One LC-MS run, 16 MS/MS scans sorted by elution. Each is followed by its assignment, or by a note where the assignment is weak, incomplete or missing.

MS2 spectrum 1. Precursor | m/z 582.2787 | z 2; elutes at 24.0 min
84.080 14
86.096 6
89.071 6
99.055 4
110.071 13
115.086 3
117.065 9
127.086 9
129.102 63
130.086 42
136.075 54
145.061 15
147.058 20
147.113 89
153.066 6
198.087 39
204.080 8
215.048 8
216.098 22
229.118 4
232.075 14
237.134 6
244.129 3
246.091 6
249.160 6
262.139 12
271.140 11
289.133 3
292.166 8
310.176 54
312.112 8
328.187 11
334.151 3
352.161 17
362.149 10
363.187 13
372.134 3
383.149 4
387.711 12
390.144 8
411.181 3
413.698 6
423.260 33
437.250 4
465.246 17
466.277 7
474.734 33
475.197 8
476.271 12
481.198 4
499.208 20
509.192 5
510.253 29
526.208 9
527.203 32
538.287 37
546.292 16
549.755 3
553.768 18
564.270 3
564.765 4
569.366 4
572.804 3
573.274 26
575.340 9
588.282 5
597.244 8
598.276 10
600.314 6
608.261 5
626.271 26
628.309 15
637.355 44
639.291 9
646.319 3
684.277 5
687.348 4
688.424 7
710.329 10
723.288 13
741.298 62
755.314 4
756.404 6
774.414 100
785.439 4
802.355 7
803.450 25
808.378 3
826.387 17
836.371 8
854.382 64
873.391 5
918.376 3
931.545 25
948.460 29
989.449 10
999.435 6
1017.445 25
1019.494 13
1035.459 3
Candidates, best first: unidentified

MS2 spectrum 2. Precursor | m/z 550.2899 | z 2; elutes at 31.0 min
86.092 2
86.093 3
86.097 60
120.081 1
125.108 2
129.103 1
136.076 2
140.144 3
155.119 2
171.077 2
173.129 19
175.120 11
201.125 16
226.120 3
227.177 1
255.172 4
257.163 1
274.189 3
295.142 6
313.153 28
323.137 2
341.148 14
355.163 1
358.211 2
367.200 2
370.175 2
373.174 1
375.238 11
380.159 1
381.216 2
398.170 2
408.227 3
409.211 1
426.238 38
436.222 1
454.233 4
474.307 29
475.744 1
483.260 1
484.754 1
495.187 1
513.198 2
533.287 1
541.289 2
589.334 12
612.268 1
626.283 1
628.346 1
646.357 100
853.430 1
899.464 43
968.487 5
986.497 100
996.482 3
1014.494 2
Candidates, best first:
1. LSN[Ammonia-loss]GVGDVTVR (prob. 0.70)
Matched peaks: y10 at 986.50, y6 at 646.36, Imm-L/I at 86.10, y9 at 899.46, a5 at 426.24, y4 at 474.31, a2 at 173.13, b2 at 201.13, internal SN[Ammonia-loss]GV at 341.15, y5 at 589.33, y1 at 175.12, y3 at 375.24, y10-H2O at 968.49, b5 at 454.23, y2 at 274.19, p-H2O(2+) at 541.29, y3-NH3 at 358.21, y2-NH3 at 257.16, b7 at 626.28, y6-H2O at 628.35, b4 at 355.16, b5-H2O at 436.22, internal GDVT at 373.17

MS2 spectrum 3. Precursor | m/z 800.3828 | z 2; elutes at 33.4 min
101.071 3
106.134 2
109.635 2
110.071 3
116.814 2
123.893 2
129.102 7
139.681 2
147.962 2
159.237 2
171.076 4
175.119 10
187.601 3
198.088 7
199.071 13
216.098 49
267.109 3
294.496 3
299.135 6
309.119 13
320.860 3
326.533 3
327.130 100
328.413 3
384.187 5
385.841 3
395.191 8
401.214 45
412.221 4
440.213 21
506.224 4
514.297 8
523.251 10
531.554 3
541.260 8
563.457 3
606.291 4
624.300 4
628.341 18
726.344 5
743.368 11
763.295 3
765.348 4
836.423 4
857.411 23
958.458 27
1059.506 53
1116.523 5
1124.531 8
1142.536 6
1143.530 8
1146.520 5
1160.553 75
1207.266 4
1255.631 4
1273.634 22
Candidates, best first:
1. [Delta:H(2)C(2)]-DGQLTTTNDNLPER (prob. 0.85)
PTMs: an acetaldehyde adduct on the N-terminus
Precursor mass error: -1.6 ppm
Matched peaks: b3 at 327.13, y10 at 1160.55, y9 at 1059.51, internal TN at 216.10, y3 at 401.21, y8 at 958.46, y11 at 1273.63, b4 at 440.21, y5 at 628.34, b2 at 199.07, b3-H2O at 309.12, b5-H2O at 523.25, y1 at 175.12, y4 at 514.30, b5 at 541.26, y10-NH3 at 1143.53, internal TN-H2O at 198.09, a3 at 299.14, y10-H2O at 1142.54, y3-NH3 at 384.19, y11-H2O at 1255.63, b6-H2O at 624.30, a4 at 412.22, a2 at 171.08, Imm-Q at 101.07

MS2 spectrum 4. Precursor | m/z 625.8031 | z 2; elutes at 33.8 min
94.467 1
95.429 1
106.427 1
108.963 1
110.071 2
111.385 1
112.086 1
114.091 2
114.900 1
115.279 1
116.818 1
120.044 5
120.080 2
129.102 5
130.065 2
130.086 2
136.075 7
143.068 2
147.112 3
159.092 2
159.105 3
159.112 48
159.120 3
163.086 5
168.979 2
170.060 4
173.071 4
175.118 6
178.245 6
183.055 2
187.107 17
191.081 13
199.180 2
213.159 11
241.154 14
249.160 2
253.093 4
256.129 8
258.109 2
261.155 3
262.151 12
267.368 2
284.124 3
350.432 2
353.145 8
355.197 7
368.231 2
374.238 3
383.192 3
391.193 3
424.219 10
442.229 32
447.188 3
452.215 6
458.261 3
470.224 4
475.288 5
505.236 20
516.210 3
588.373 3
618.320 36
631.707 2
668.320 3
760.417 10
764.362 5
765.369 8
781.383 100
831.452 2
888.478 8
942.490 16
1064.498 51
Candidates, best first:
1. SVN[Ammonia-loss]SVYLNESR (prob. 0.75)
Matched peaks: y6 at 781.38, y9 at 1064.50, a2 at 159.11, y5 at 618.32, a5 at 442.23, y4 at 505.24, b2 at 187.11, y2 at 262.15, a3 at 256.13, b4-H2O at 353.15, Imm-Y at 136.08, b5-H2O at 452.22, y1 at 175.12, y6-NH3 at 764.36, b5 at 470.22, y3 at 391.19, internal N[Ammonia-loss]SVY at 447.19, internal VN[Ammonia-loss]SV at 383.19, b3 at 284.12, Imm-R-NH3 at 112.09

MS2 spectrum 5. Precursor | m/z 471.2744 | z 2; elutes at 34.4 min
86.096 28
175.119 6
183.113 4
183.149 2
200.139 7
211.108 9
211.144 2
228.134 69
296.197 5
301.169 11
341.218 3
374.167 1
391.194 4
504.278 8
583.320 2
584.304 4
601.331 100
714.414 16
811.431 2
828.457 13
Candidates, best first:
1. INIPLSER (prob. 0.99)
PTMs: none
Elemental formula: C41H72N12O13
Precursor mass error: +0.1 ppm
Cleavage: one end was not made by the enzyme
Matched peaks: y5 at 601.33, b2 at 228.13, Imm-L/I at 86.10, y6 at 714.41, y7 at 828.46, y5(2+) at 301.17, b2-NH3 at 211.11, y4 at 504.28, a2 at 200.14, y1 at 175.12, y3 at 391.19, y5-NH3 at 584.30, b3 at 341.22, y7-NH3 at 811.43, internal IP at 211.14, y5-H2O at 583.32, internal IP-CO at 183.15, y3-NH3 at 374.17

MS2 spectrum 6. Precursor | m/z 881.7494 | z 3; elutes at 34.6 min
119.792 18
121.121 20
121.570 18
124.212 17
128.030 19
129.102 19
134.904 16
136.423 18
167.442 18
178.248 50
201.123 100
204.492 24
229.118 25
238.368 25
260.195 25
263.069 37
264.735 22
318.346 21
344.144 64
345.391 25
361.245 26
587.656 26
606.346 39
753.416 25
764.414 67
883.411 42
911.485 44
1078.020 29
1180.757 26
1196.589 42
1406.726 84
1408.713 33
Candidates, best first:
1. DIDMSSVN[Deamidated]NMKPIGNNFGTSGTTLK as its M+1 isotope (prob. 0.45)
2. DIDMSSVNN[Deamidated]MKPIGNNFGTSGTTLK as its M+1 isotope (prob. 0.45)
Matched peaks (best match): a2 at 201.12, y14 at 1406.73, y8 at 764.41, b3 at 344.14, y9 at 911.49, y12 at 1196.59, y6 at 606.35, y3 at 361.25, y2 at 260.20, b2 at 229.12, y1-H2O at 129.10

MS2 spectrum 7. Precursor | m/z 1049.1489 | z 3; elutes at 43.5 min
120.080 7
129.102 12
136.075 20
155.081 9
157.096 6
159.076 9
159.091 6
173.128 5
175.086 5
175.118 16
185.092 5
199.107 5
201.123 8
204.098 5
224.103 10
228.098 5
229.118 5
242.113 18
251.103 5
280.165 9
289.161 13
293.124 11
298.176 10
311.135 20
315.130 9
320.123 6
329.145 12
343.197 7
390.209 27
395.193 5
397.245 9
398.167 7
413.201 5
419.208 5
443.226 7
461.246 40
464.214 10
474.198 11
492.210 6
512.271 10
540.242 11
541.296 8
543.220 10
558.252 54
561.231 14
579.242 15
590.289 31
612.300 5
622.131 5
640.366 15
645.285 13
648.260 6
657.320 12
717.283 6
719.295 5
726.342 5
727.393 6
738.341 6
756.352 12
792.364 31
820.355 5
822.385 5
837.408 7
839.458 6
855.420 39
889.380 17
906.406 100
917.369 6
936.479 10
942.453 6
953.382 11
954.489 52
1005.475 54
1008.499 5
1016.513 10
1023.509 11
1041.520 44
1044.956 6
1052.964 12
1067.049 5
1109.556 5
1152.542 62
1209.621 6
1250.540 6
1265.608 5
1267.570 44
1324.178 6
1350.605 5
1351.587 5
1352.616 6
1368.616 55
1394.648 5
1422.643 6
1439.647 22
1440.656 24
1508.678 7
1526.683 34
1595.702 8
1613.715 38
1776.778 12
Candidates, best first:
1. DAQKDPTVVSPGSSYSSATDFVNW[Oxidation]EATNR (prob. 0.90)
PTMs: oxidation on W24
Elemental formula: C134H201N37O51
Precursor mass error: -0.7 ppm
Matched peaks: y7 at 906.41, y9 at 1152.54, y11 at 1368.62, y8 at 1005.48, b5 at 558.25, b9 at 954.49, y10 at 1267.57, b10 at 1041.52, y4 at 461.25, b8 at 855.42, y14 at 1613.72, y13 at 1526.68, y5 at 590.29, y6 at 792.36, y3 at 390.21, y12 13C at 1440.66, y12 at 1439.65, Imm-Y at 136.08, internal SPG at 242.11, y7-NH3 at 889.38, y1 at 175.12, internal PGSSYS at 579.24, y2 at 289.16, y19(2+) at 1052.96, y15 at 1776.78, internal SPGS at 329.15, b7 at 756.35, b10-H2O at 1023.51, b5-H2O at 540.24, internal SPG-H2O at 224.10, b9-H2O at 936.48, internal PTV at 298.18, b3 at 315.13, internal PTVV at 397.25, internal PG at 155.08, a2 at 159.08, internal PTV-H2O at 280.17, y14-H2O at 1595.70, internal TV at 201.12, b4 at 443.23, Imm-F at 120.08, b8-H2O at 837.41, y13-H2O at 1508.68, y10-NH3 at 1250.54, b7-H2O at 738.34, internal PGSSY at 492.21, internal SP-CO at 157.10, Imm-W at 159.09, y11-H2O at 1350.61, b8-H2O(2+) at 419.21, internal DPTV at 413.20, b13-NH3 at 1265.61, internal SP at 185.09, internal SY at 251.10, internal PT at 199.11, y11-NH3 at 1351.59, internal TV-CO at 173.13

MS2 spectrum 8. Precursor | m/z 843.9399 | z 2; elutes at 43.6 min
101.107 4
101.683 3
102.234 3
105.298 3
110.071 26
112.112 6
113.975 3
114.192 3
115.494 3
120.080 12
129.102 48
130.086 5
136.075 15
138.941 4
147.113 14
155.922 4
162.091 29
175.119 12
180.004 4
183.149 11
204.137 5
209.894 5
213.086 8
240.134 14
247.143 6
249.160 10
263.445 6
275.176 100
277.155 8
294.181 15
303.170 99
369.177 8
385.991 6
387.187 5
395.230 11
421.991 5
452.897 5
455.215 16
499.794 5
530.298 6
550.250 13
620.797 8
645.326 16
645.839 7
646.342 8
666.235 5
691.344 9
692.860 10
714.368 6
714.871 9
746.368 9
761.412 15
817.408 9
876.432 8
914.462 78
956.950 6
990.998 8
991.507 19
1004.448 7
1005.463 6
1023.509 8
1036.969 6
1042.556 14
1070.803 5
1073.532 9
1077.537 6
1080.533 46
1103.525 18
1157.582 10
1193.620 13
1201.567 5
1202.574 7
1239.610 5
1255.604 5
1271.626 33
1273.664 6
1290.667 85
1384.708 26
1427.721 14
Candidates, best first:
1. [Delta:H(2)C(2)]-IYINDKPATSYTFK (prob. 0.85)
PTMs: an acetaldehyde adduct on the N-terminus
Precursor mass error: -0.7 ppm
Matched peaks: a2 at 275.18, b2 at 303.17, y8 at 914.46, y1-H2O at 129.10, y11 at 1271.63, y12 at 1384.71, b5 at 645.33, Imm-Y at 136.08, y2 at 294.18, y1 at 147.11, b9 at 1042.56, Imm-F at 120.08, y3 at 395.23, y12(2+) at 692.86, y10 at 1157.58, y7 at 817.41, y6 at 746.37, y2-NH3 at 277.16, b4 at 530.30, a1 at 112.11, y1-NH3 at 130.09, Imm-K at 101.11

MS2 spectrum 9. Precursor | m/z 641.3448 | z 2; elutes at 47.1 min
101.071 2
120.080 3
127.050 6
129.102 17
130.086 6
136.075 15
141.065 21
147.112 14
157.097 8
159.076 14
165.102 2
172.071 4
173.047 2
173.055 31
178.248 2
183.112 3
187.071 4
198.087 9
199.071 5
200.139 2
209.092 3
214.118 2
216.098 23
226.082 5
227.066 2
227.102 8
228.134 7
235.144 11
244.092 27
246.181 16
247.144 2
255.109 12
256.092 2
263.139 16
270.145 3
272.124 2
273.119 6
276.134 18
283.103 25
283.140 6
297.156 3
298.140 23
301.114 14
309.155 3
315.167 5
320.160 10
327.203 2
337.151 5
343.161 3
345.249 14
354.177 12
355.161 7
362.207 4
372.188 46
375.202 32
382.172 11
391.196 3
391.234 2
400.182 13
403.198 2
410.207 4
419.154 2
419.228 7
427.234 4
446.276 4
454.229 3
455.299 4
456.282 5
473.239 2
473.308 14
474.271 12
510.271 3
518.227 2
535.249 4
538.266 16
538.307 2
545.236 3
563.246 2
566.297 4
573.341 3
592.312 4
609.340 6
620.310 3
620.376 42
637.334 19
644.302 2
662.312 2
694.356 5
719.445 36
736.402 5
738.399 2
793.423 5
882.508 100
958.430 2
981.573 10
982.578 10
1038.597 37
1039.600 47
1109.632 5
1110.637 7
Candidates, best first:
1. GN[Deamidated]AGVYVFQVVK (prob. 0.98)
PTMs: deamidation on N2
Elemental formula: C60H92N14O17
Precursor mass error: -1.1 ppm
Matched peaks: y7 at 882.51, y9 13C at 1039.60, a5 at 372.19, y5 at 620.38, y9 at 1038.60, y6 at 719.45, internal VFQ at 375.20, b2 at 173.06, b3 at 244.09, b4-H2O at 283.10, a3 at 216.10, internal FQ at 276.13, y1-H2O at 129.10, internal VY at 263.14, y2 at 246.18, internal YVFQ at 538.27, Imm-Y at 136.08, y3 at 345.25, b4 at 301.11, internal N[Deamidated]A-CO at 159.08, y4 at 473.31, y1 at 147.11, b5 at 400.18, internal VFQV at 474.27, b5-H2O at 382.17, internal VY-CO at 235.14, internal GVY at 320.16, y8 13C at 982.58, y8 at 981.57, internal GV at 157.10, internal QV at 228.13, internal GVYV at 419.23, y10 13C at 1110.64, a4 at 273.12, y1-NH3 at 130.09, y10 at 1109.63, y4-NH3 at 456.28, b3-H2O at 226.08, internal N[Deamidated]A at 187.07, internal YVF at 410.21, a6 at 535.25, internal VYV at 362.21, y4-H2O at 455.30, internal N[Deamidated]AGV at 343.16, b6-H2O at 545.24, Imm-F at 120.08, internal AGVY at 391.20, internal QVV at 327.20, b6 at 563.25, internal QV-CO at 200.14, Imm-Q at 101.07, b7-H2O at 644.30, internal VF at 247.14, b3-NH3 at 227.07, b7 at 662.31

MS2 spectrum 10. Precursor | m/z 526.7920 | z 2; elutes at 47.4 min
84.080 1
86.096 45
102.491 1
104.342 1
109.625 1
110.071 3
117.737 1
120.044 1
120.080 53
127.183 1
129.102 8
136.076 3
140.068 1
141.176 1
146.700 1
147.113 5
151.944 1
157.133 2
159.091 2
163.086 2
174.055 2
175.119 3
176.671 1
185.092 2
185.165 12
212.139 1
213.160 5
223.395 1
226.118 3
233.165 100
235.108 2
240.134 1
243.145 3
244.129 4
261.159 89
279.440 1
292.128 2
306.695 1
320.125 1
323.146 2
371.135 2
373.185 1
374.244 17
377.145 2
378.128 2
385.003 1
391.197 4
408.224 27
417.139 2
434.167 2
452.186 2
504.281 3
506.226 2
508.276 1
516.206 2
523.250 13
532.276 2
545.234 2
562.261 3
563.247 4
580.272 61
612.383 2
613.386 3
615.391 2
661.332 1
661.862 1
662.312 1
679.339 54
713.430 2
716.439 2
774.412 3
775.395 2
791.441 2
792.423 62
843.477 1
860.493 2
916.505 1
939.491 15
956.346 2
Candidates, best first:
1. LFLVGNFN[Deamidated]K (prob. 0.55)
2. LFLVGN[Deamidated]FNK (prob. 0.40)
Matched peaks (best match): a2 at 233.17, b2 at 261.16, y7 at 792.42, y5 at 580.27, y6 at 679.34, Imm-F at 120.08, Imm-L/I at 86.10, b3 at 374.24, y8 at 939.49, y4 at 523.25, internal LV-CO at 185.17, y1-H2O at 129.10, internal LV at 213.16, y1 at 147.11, y5-NH3 at 563.25, y2-H2O at 244.13, y3-H2O at 391.20, b7-NH3 at 774.41, internal GNFN[Deamidated] at 434.17, b7 at 791.44, y7-NH3 at 775.40, y4-NH3 at 506.23, internal NFN[Deamidated] at 377.15, y6-NH3 at 662.31, Imm-K-NH3 at 84.08

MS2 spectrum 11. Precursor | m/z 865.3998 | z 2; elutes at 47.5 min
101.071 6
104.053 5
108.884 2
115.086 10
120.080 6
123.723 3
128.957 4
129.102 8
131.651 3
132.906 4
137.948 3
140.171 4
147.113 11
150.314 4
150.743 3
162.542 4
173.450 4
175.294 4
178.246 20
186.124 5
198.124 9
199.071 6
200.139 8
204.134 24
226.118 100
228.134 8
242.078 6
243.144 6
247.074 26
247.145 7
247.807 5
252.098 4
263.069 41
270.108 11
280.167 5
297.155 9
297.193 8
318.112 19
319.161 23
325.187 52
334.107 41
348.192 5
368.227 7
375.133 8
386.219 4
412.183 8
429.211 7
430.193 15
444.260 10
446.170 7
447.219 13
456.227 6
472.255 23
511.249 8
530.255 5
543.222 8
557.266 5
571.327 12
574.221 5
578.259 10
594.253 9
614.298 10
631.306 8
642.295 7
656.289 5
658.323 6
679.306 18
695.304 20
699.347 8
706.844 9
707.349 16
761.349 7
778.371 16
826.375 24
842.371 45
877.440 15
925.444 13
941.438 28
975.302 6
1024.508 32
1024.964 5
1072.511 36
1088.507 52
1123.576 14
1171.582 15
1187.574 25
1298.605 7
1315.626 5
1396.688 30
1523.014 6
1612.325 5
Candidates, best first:
1. MDAPQVFVFTM[Oxidation]QN[Deamidated]GK (prob. 0.99)
PTMs: oxidation on M11 and deamidation on N13
Elemental formula: C76H116N18O24S2
Precursor mass error: -0.0 ppm
Matched peaks: y9 at 1088.51, internal PQV at 325.19, y7 at 842.37, y9-CH4SO at 1024.51, y8 at 941.44, b2 at 247.07, y10 at 1187.57, y2 at 204.13, internal PQVF at 472.26, y3 at 319.16, y6 at 695.30, b3 at 318.11, y7-CH4SO at 778.37, y8-CH4SO at 877.44, y4-NH3 at 430.19, y10-CH4SO at 1123.58, y4 at 447.22, internal PQVFV at 571.33, y1 at 147.11, a6 at 614.30, y5 at 594.25, internal APQ at 297.16, y12(2+) at 706.84, y1-H2O at 129.10, b5 at 543.22, internal DAPQ at 412.18, y6-CH4SO at 631.31, y11-NH3 at 1298.61, b6 at 642.30, y4-H2O at 429.21, Imm-Q at 101.07, y11(2+) at 658.32, Imm-F at 120.08, y5-CH4SO at 530.26, y11 at 1315.63, internal VFT at 348.19, y2-H2O at 186.12, Imm-M at 104.05

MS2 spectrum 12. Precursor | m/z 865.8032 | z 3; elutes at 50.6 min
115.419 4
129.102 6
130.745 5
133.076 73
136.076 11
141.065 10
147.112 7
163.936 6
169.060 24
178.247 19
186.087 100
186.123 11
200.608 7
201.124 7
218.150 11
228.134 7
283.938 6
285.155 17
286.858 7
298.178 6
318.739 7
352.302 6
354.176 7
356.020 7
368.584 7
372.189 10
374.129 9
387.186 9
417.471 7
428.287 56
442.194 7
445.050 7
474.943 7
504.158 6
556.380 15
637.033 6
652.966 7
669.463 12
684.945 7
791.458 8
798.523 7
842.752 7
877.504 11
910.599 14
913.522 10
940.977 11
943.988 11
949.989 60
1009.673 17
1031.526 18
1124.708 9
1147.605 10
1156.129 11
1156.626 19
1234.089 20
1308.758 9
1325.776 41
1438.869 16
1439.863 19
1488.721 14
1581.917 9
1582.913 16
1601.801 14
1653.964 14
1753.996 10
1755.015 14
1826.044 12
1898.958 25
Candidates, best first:
1. ANVSN[Deamidated]GNIATAEISNDILQLKPLAK (prob. 0.55)
2. ANVSNGN[Deamidated]IATAEISNDILQLKPLAK (prob. 0.15)
3. ANVSNGNIATAEISN[Deamidated]DILQLKPLAK (prob. 0.10)
Matched peaks (best match): b2 at 186.09, y4 at 428.29, b2-NH3 at 169.06, y22(2+) 13C at 1156.63, b3 at 285.16, y14 13C at 1582.91, y5 at 556.38, y8 at 910.60, y6 at 669.46, y2 at 218.15, y16(2+) at 877.50, y22(2+) at 1156.13, b4 at 372.19, y22-NH3(2+) at 1147.61, y16 at 1754.00, y14 at 1581.92, internal SN[Deamidated]GN at 374.13, y14(2+) at 791.46, b4-H2O at 354.18, y1 at 147.11, y2-NH3 at 201.12, y1-H2O at 129.10

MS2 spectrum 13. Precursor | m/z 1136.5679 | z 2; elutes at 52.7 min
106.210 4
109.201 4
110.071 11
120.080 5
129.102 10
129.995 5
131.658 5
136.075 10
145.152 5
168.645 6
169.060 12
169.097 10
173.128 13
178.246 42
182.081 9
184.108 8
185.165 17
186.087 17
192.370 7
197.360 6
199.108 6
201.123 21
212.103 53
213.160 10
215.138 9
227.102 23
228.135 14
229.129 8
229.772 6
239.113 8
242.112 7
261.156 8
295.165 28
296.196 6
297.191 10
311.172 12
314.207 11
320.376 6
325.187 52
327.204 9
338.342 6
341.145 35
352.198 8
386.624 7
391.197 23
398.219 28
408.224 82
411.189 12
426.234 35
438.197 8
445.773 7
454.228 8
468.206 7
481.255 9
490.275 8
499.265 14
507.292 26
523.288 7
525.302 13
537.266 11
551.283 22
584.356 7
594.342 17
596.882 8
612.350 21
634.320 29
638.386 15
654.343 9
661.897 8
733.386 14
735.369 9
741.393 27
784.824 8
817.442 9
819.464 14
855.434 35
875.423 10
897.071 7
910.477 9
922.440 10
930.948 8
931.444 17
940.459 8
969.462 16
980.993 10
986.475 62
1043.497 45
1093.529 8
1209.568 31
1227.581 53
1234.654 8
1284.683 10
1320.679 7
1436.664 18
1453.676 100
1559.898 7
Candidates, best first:
1. FLHTLENMGPSPEPNLTVLY (prob. 0.99)
PTMs: none
Elemental formula: C104H158N24O31S
Precursor mass error: -1.5 ppm
Cleavage: one end was not made by the enzyme
Matched peaks: b13 at 1453.68, b8 at 986.48, b11 at 1227.58, internal PNL at 325.19, b9 at 1043.50, internal PNLT at 426.23, b7 at 855.43, internal EPN at 341.15, b11-H2O at 1209.57, y2 at 295.17, b3 at 398.22, b6 at 741.39, internal PEPNL at 551.28, b5 at 612.35, b17-NH3(2+) at 931.44, b5-H2O at 594.34, internal PNLTVL at 638.39, b4 at 499.27, y7 at 819.46, internal PNLTV at 525.30, internal PSPE at 411.19, internal LTV at 314.21, Imm-H at 110.07, Imm-Y at 136.08, y1 at 182.08, b4-H2O at 481.26, internal EPNL at 454.23, b17-H2O(2+) at 930.95, b2 at 261.16, internal LHT at 352.20, internal PEPN at 438.20, internal GPS at 242.11, a5 at 584.36, internal LTV-H2O at 296.20, Imm-F at 120.08

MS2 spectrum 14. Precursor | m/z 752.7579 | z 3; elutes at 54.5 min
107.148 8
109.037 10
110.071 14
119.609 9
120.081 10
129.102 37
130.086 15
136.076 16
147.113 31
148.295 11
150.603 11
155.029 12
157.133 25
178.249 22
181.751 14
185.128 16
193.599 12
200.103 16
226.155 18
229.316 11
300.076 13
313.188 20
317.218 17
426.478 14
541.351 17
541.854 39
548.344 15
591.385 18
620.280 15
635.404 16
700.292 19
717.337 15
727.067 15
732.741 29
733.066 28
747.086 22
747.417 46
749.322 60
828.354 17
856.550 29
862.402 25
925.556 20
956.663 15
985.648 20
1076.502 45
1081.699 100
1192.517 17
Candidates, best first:
1. [Delta:H(2)C(2)]-NHENVELVDVPKELLALGLK (prob. 0.35)
Matched peaks: y10 at 1081.70, b6 at 749.32, p-NH3(3+) 13C at 747.42, b9 at 1076.50, y1-H2O at 129.10, y1 at 147.11, y8 at 856.55, b7 at 862.40, internal LA-CO at 157.13, p-NH3(3+) at 747.09, y17(2+) at 925.56, internal PK at 226.16, y10(2+) at 541.35, y3 at 317.22, internal LA at 185.13, y1-NH3 at 130.09, b5 at 620.28, Imm-H at 110.07

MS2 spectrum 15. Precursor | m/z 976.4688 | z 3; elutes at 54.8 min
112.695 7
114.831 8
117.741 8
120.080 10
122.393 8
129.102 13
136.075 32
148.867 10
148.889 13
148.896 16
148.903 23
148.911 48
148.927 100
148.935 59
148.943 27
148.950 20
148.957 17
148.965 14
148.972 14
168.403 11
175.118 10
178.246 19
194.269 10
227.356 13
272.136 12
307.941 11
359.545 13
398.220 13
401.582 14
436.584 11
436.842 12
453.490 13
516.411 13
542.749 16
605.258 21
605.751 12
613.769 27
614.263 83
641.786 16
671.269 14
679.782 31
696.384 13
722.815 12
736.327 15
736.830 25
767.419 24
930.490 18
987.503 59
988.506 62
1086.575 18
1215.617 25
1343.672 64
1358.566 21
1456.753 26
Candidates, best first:
1. FLHANHN[Deamidated]YNDMLLGAEVGYAFFINR (prob. 0.35)
2. FLHAN[Deamidated]HNYNDMLLGAEVGYAFFINR (prob. 0.35)
3. FLHANHNYN[Deamidated]DMLLGAEVGYAFFINR (prob. 0.20)
Matched peaks (best match): b10(2+) at 614.26, y12 at 1343.67, y8 13C at 988.51, y8 at 987.50, Imm-Y at 136.08, b11(2+) at 679.78, y13 at 1456.75, y10 at 1215.62, b12(2+) 13C at 736.83, y6 at 767.42, b10-H2O(2+) at 605.26, b11 at 1358.57, y7 at 930.49, y9 at 1086.58, b12(2+) at 736.33, b11-NH3(2+) at 671.27, y5 at 696.38, b3 at 398.22, y2-NH3 at 272.14, b10-NH3(2+) at 605.75, y1 at 175.12, Imm-F at 120.08

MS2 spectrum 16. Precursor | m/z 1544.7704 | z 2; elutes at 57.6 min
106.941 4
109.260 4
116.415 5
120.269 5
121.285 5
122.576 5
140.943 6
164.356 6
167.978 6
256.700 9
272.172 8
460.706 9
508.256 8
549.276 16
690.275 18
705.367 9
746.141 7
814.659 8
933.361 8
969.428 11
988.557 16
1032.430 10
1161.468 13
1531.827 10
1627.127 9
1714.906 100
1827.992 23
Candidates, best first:
1. M[Oxidation]GDEQIENVEVIPSGSIGLDVALGVGGYPR as its M+1 isotope (prob. 0.90)
PTMs: oxidation on M1
Elemental formula: C133H215N35O47S
Matched peaks: y18 at 1714.91, y19 at 1827.99, b6 at 690.28, y10 at 988.56, y5 at 549.28, b10 at 1161.47, b9 at 1032.43, y7 at 705.37, b8 at 933.36, y2 at 272.17

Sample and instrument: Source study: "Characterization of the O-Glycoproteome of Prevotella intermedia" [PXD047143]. Sample origin: Prevotella intermedia ATCC 25611 = DSM 20706. Cells lysed and fractionated; SDS-PAGE into 12 gel segments, in-gel trypsin digestion; Dionex UHPLC with Orbitrap Fusion Lumos, FAIMS, HCD/CID/ETD/EThcD. Experimental condition: strain: ATCC 25611. Proteins were proteolysed with trypsin. These spectra were measured on Orbitrap Fusion Lumos.